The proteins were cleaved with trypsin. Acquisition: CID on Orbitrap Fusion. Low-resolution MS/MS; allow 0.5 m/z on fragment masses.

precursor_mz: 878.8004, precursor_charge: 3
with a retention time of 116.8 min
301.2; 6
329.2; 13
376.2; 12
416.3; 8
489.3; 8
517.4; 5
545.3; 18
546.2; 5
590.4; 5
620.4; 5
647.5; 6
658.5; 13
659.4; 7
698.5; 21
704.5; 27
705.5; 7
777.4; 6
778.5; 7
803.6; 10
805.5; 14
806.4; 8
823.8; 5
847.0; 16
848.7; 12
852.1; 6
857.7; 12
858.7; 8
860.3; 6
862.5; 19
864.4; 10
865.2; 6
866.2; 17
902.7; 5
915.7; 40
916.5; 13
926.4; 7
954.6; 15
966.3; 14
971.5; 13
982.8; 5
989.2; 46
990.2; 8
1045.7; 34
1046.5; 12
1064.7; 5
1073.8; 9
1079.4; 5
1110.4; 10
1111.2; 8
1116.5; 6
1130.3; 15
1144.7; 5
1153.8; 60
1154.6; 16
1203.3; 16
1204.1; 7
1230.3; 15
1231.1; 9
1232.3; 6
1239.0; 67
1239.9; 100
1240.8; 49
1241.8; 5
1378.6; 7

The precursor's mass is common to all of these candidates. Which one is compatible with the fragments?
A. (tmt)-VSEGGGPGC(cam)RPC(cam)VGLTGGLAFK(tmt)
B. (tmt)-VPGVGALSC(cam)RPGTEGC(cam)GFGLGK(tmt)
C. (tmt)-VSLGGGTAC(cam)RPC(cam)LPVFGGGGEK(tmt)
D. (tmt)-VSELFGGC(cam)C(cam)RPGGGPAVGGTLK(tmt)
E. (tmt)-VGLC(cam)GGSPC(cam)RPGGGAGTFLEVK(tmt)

(tmt)-VSELFGGC(cam)C(cam)RPGGGPAVGGTLK(tmt), choice D. How many b and y ions does each candidate match? 9 for A, 9 for B, 6 for C, 28 for D and 8 for E.

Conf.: 99%
Peak annotations: 301.2 a1, 329.2 b1, 376.2 y1, 416.3 b2, 489.3 y2, 517.4 a3, 545.3 b3, 546.2 b3 isotope, 590.4 y3, 647.5 y4, 658.5 b4, 659.4 b4 isotope, 698.5 y13++ or b10++, 704.5 y5, 705.5 y5 isotope, 778.5 y14++, 803.6 y6, 805.5 b5, 806.4 b5 isotope, 862.5 b6, 915.7 y17++, 954.6 y8-NH3, 966.3 b17++, 971.5 y8, 989.2 y18++, 1045.7 y19++, 1064.7 b20-H2O++, 1073.8 b20++, 1079.4 b8, 1110.4 y20++, 1130.3 b21++, 1144.7 y21-H2O++, 1153.8 y21++, 1239.9 y12, 1240.8 y12 isotope, 1378.6 b10-NH3